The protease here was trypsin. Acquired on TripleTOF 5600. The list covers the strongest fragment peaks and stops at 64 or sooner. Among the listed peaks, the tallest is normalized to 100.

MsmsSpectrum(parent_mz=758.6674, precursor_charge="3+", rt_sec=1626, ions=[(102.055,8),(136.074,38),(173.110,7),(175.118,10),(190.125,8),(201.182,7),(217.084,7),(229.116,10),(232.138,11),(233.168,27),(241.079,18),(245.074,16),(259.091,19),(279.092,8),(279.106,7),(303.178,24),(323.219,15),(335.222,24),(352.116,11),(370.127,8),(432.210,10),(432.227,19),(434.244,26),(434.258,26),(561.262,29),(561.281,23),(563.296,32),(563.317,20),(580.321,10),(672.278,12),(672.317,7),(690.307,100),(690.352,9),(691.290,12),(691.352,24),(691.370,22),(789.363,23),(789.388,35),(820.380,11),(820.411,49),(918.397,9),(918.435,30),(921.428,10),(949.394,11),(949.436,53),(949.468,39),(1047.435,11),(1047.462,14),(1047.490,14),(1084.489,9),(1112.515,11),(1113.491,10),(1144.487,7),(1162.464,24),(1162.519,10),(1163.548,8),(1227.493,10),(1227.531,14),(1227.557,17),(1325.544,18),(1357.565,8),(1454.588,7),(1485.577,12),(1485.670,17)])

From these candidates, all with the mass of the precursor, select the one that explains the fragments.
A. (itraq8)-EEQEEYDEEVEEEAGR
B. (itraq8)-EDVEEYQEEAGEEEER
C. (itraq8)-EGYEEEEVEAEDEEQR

Best fit: A

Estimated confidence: very strong
Fragment ions: 690.307: y_6, 949.436: b_5, 820.411: b_4, 136.074: imm Y, 563.296: b_2, 561.262: y_5, 434.258: b_1, 303.178: y_3, 691.352: b_3, 1162.464: y_10, 789.363: y_7, 432.227: y_4, 259.091: internal EE, 1325.544: y_11, 245.074: internal DE, 1227.531: b_7, 1047.462: y_9, 232.138: y_2, 1112.515: b_6, 175.118: y_1, 229.116: internal EV, 102.055: imm E, 1454.588: y_12, 217.084: internal DE-CO, 1144.487: y_10-H2O